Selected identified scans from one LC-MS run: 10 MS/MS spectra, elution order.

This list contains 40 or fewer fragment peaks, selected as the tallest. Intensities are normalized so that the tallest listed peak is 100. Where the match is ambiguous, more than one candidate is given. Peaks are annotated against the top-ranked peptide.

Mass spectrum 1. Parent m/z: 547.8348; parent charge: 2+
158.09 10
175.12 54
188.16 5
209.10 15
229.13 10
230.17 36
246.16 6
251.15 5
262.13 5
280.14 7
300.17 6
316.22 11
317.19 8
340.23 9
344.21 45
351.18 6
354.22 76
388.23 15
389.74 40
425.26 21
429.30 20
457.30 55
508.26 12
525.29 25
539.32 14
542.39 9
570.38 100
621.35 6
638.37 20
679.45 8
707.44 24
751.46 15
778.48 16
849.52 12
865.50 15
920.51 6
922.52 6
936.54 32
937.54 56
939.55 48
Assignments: y1 175.12 | y2 246.16 | y3 317.19 | y4 388.23 | y5 525.29 | y6 638.37 | y7 751.46 | b1 344.21 | b2 457.30 | b3 570.38 | b4 707.44 | b4^2+ 354.22 | b5 778.48 | b5^2+ 389.74 | b6 849.52 | b6^2+ 425.26 | y1-NH3 158.09 | y2-NH3 229.13 | y3-NH3 300.17 | y5-NH3 508.26 | y6-NH3 621.35 | a1 316.22 | a2 429.30 | a3 542.39 | a4 679.45 | parent-NH3^2+ 539.32 | int. HA 209.10 | int. LH 251.15 | int. HAA 280.14 | int. HAAA 351.18 | whole tag 230.17
Hits:
- [TMT6plex]-NLLHAAAR (confidence 99%)
Calculated mass: 1093.6559 Da
Observed mass: 1093.655 Da

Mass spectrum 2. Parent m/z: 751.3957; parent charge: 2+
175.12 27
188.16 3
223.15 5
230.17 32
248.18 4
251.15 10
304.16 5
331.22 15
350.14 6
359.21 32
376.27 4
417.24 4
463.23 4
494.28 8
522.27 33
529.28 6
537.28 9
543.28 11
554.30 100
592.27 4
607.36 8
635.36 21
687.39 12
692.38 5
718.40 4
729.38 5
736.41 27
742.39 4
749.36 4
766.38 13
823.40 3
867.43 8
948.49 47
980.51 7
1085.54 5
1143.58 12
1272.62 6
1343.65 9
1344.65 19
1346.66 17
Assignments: y1 175.12 | y2 304.16 | y3 417.24 | y4 554.30 | y6 766.38 | y7 867.43 | y8 980.51 | y9 1143.58 | b1 359.21 | b2 522.27 | b3 635.36 | b4 736.41 | b6 948.49 | b7 1085.54 | b7^2+ 543.28 | y4-NH3 537.28 | y6-NH3 749.36 | b4-H2O 718.40 | a1 331.22 | a2 494.28 | a3 607.36 | parent-H2O^2+ 742.39 | int. HL-CO 223.15 | int. HL 251.15 | int. PDH 350.14 | int. PDHL 463.23 | int. PDHLE 592.27 | whole tag 230.17
Hits:
- [TMT6plex]-EYITPDHLER (confidence 99%)
Calculated mass: 1500.7775 Da
Observed mass: 1500.777 Da

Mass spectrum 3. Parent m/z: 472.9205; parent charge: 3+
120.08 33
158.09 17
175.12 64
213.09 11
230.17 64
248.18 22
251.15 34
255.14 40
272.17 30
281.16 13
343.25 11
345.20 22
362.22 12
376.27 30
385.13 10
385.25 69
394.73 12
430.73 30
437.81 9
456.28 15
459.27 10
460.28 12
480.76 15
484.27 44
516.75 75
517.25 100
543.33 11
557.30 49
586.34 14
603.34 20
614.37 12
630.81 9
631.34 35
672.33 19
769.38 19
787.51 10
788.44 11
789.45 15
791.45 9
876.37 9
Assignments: y1 175.12 | y2 272.17 | y3 385.25 | y5 557.30 | y6 672.33 | y7 769.38 | b1 345.20 | b2^2+ 251.15 | b5^2+ 430.73 | b7^2+ 516.75 | y1-NH3 158.09 | y2-NH3 255.14 | b2-NH3 484.27 | b3-NH3 631.34 | int. PD 213.09 | int. PDGD 385.13 | imm(F) 120.08 | whole tag 230.17
Hits:
- [TMT6plex]-DRFPDGDLPR (confidence 99%)
Calculated mass: 1415.7360 Da
Observed mass: 1415.740 Da

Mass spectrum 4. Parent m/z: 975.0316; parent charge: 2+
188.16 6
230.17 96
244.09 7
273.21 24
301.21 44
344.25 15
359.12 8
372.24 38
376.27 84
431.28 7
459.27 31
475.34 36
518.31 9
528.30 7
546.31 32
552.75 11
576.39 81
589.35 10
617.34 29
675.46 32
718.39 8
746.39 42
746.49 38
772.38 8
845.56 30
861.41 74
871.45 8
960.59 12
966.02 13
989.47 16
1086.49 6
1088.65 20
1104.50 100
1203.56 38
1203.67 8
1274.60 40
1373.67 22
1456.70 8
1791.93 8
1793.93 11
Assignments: y1 376.27 | y2 475.34 | y3 576.39 | y4 675.46 | y5 746.49 | y6 845.56 | y7 960.59 | y8 1088.65 | y9 1203.67 | b1 301.21 | b2 372.24 | b3 459.27 | b4 546.31 | b5 617.34 | b6 746.39 | b7 861.41 | b8 989.47 | b9 1104.50 | b10 1203.56 | b11 1274.60 | b12 1373.67 | b4-H2O 528.30 | b9-H2O 1086.49 | b13-H2O 1456.70 | a1 273.21 | a2 344.25 | a3 431.28 | a4 518.31 | a5 589.35 | a6 718.39 | parent-H2O^2+ 966.02 | int. DQ 244.09 | int. DQD 359.12 | whole tag 230.17
Hits:
- [TMT6plex]-AASSAEDQDVAVTVK[TMT6plex] (confidence 99%)
Calculated mass: 1948.0519 Da
Observed mass: 1948.049 Da

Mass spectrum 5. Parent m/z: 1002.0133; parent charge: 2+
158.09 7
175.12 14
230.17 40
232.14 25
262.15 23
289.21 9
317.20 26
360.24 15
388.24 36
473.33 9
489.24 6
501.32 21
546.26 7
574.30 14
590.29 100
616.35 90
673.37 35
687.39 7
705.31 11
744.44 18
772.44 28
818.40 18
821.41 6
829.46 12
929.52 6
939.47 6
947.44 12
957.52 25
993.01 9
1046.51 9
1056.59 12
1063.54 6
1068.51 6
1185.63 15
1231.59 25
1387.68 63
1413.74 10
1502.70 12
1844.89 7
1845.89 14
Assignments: y1 175.12 | y2 232.14 | y4 489.24 | y5 590.29 | y6 705.31 | y7 818.40 | y8 947.44 | y9 1046.51 | y11 1231.59 | y13 1387.68 | y14 1502.70 | b1 317.20 | b2 388.24 | b3 501.32 | b4 616.35 | b5 673.37 | b6 772.44 | b7 829.46 | b8 957.52 | b9 1056.59 | b10 1185.63 | b12 1413.74 | y1-NH3 158.09 | a1 289.21 | a2 360.24 | a3 473.33 | a6 744.44 | a8 929.52 | parent-H2O^2+ 993.01 | whole tag 230.17
Hits:
- [TMT6plex]-SALDGVGQVEIDTQEGR (confidence 99%)
Calculated mass: 2002.0170 Da
Observed mass: 2002.012 Da

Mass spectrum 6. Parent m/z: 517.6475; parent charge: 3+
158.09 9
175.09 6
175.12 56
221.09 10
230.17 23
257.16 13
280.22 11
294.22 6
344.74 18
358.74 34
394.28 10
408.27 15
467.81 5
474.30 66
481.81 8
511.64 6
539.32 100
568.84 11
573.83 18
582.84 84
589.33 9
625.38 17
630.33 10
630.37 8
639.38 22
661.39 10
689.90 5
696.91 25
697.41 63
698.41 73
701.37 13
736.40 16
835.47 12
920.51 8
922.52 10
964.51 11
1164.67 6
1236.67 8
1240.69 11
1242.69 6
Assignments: y1 175.12 | y4 474.30 | y5 589.33 | y6 736.40 | y7 835.47 | y8 964.51 | b1^2+ 294.22 | b2^2+ 358.74 | b3^2+ 408.27 | b4^2+ 481.81 | b5^2+ 539.32 | b6 1164.67 | b6^2+ 582.84 | b7^2+ 639.38 | y1-NH3 158.09 | y2-NH3 257.16 | b6-H2O^2+ 573.83 | b7-H2O^2+ 630.37 | parent-H2O^3+ 511.64 | whole tag 230.17
Hits:
- [TMT6plex]-K[TMT6plex]EVFDSIVR (confidence 99%)
Calculated mass: 1549.9234 Da
Observed mass: 1549.921 Da

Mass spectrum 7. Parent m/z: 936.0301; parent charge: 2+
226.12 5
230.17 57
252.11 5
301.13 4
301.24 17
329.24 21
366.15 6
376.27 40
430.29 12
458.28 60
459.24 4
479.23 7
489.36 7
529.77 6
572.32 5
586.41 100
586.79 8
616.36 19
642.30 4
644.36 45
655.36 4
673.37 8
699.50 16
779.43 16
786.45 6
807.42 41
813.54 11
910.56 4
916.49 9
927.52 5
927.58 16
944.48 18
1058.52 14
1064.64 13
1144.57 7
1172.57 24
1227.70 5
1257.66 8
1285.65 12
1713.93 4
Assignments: y1 376.27 | y2 489.36 | y3 586.41 | y4 699.50 | y5 813.54 | y6 927.58 | y7 1064.64 | y8 1227.70 | b1 329.24 | b2 458.28 | b3 644.36 | b4 807.42 | b5 944.48 | b6 1058.52 | b6^2+ 529.77 | b7 1172.57 | b7^2+ 586.79 | b8 1285.65 | y6-NH3 910.56 | a1 301.24 | a2 430.29 | a3 616.36 | a4 779.43 | a5 916.49 | a7 1144.57 | a8 1257.66 | parent-NH3^2+ 927.52 | int. HN 252.11 | int. YH 301.13 | int. HNN 366.15 | int. HNNL 479.23 | whole tag 230.17
Hits:
- [TMT6plex]-VEWYHNNLPLK[TMT6plex] (confidence 99%)
Calculated mass: 1870.0507 Da
Observed mass: 1870.046 Da

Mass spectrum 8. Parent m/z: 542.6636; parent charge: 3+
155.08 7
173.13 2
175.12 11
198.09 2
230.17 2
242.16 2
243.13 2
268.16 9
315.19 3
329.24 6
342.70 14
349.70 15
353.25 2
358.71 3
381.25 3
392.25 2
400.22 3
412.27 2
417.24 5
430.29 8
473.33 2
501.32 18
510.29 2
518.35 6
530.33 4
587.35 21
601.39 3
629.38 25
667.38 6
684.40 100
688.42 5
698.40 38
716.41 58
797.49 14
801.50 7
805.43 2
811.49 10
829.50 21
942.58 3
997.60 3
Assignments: y1 175.12 | y3 417.24 | y4 530.33 | y5 587.35 | y6 684.40 | y6^2+ 342.70 | y7 797.49 | y9 997.60 | b1 329.24 | b2 430.29 | b3 501.32 | b4 629.38 | b5 716.41 | b6 829.50 | b7 942.58 | y3-NH3 400.22 | y6-NH3 667.38 | b2-H2O 412.27 | b5-H2O 698.40 | b6-H2O 811.49 | a3 473.33 | a4 601.39 | a5 688.42 | a6 801.50 | int. PG 155.08 | int. LE 243.13 | int. IPG 268.16 | int. IIPG 381.25 | int. PGILE 510.29 | whole tag 230.17
Hits:
- [TMT6plex]-VTAQSIIPGILER (confidence 99%)
Calculated mass: 1624.9715 Da
Observed mass: 1624.969 Da

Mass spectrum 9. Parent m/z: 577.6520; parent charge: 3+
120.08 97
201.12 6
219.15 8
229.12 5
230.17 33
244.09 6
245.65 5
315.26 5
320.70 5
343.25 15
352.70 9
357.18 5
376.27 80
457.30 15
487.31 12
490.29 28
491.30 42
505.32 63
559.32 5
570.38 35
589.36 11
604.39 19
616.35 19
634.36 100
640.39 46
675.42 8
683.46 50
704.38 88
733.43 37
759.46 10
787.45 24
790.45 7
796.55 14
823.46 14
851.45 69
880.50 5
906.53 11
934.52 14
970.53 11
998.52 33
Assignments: y1 376.27 | y2 505.32 | y3 634.36 | y4 733.43 | y5 880.50 | b1 343.25 | b2 490.29 | b3 589.36 | b4 704.38 | b5 851.45 | b6 998.52 | y2-H2O 487.31 | y3-H2O 616.35 | b4-CH4SO 640.39 | b5-CH4SO 787.45 | b6-CH4SO 934.52 | a1 315.26 | a5 823.46 | a6 970.53 | int. VE-CO 201.12 | int. VE 229.12 | imm(F) 120.08 | whole tag 230.17
Hits:
- [TMT6plex]-LM[Oxidation]VDFFVEEK[TMT6plex] (confidence 99%)
Calculated mass: 1729.9366 Da
Observed mass: 1729.934 Da

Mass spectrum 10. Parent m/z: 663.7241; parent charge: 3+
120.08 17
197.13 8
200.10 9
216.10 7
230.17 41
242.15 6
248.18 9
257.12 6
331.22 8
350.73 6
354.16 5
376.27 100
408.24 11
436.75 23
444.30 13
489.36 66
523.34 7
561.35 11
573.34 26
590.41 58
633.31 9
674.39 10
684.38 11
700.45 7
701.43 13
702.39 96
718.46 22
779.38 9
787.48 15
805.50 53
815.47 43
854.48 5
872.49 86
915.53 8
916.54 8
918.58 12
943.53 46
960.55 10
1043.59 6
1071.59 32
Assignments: y1 376.27 | y2 489.36 | y3 590.41 | y4 718.46 | y5 805.50 | y6 918.58 | b1 331.22 | b2 444.30 | b3 573.34 | b4 702.39 | b5 815.47 | b6 872.49 | b7 943.53 | b8 1071.59 | y4-H2O 700.45 | y4-NH3 701.43 | y4-H2O^2+ 350.73 | y5-H2O 787.48 | b4-H2O 684.38 | b6-H2O 854.48 | a4 674.39 | a7 915.53 | a8 1043.59 | int. AQ 200.10 | int. SQ 216.10 | int. QL 242.15 | int. GAQ 257.12 | whole tag 230.17 | a7 isotope 916.54
Hits:
- [TMT6plex]-TLEELGAQLSQTLK[TMT6plex] (confidence 99%)
Calculated mass: 1988.1560 Da
Observed mass: 1988.150 Da

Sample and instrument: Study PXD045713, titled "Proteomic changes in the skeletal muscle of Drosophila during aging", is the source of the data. The biological source of the sample is Drosophila melanogaster. The sample: run type: fraction series; strain: w1118; material: thorax (skeletal muscle), male; mixed conditions: age 1 week and 8 weeks; fraction: 3. Protein digestion was performed with trypsin. Data were collected with HCD fragmentation on Orbitrap Fusion.